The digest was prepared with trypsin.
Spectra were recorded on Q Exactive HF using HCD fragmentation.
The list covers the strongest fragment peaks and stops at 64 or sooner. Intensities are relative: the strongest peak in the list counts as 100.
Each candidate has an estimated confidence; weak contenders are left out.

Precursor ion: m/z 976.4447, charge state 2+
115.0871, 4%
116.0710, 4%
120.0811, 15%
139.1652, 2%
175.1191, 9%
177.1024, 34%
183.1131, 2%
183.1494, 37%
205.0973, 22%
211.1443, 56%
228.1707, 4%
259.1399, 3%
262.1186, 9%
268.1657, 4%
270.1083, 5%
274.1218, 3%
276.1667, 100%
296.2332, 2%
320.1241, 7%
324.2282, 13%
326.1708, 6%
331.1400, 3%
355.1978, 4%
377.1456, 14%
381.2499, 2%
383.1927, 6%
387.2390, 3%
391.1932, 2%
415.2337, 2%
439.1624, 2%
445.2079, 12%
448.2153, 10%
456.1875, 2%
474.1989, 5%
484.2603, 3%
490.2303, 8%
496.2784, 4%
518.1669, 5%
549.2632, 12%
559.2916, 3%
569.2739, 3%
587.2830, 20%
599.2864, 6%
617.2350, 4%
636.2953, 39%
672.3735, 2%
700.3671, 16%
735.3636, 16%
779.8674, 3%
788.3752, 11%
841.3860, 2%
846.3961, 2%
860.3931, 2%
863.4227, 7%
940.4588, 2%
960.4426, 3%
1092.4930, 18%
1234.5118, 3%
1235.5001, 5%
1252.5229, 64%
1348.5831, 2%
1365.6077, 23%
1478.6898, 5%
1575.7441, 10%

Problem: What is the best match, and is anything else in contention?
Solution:
1. GFGDPLIC[Carbamidomethyl]DNQVSTGDTR	confident, 99%

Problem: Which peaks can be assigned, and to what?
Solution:
120.0811,F immonium
175.1191,y1
177.1024,a2
183.1494,PL-CO internal
205.0973,b2
211.1443,PL internal
259.1399,y2-NH3
262.1186,b3
270.1083,GDP internal
274.1218,IC[Carbamidomethyl] internal
276.1667,y2
320.1241,FGD internal
324.2282,PLI internal
326.1708,DPL internal
377.1456,b4
383.1927,GDPL internal
391.1932,y3
448.2153,y4
456.1875,b5-H2O
474.1989,b5
484.2603,PLIC[Carbamidomethyl] internal
518.1669,C[Carbamidomethyl]DNQ internal
549.2632,y5
559.2916,a6
569.2739,b6-H2O
587.2830,b6
599.2864,PLIC[Carbamidomethyl]D internal
636.2953,y6
672.3735,a7
700.3671,b7
735.3636,y7
779.8674,y14-NH3 2+
788.3752,y14 2+
846.3961,y8-NH3
860.3931,b8
863.4227,y8
960.4426,y9-NH3
1092.4930,y10
1234.5118,y11-H2O
1235.5001,y11-NH3
1252.5229,y11
1348.5831,y12-NH3
1365.6077,y12
1478.6898,y13
1575.7441,y14

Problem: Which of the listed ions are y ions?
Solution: y1, y2, y3, y4, y5, y6, y7, y8, y10, y11, y12, y13 and y14.

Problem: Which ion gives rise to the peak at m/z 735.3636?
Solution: The signal at m/z 735.3636 corresponds to y7, namely the last 7 residues (VSTGDTR), charge 1+.

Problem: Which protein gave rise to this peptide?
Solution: Agrin (AGRN, O00468), residues 96 to 113.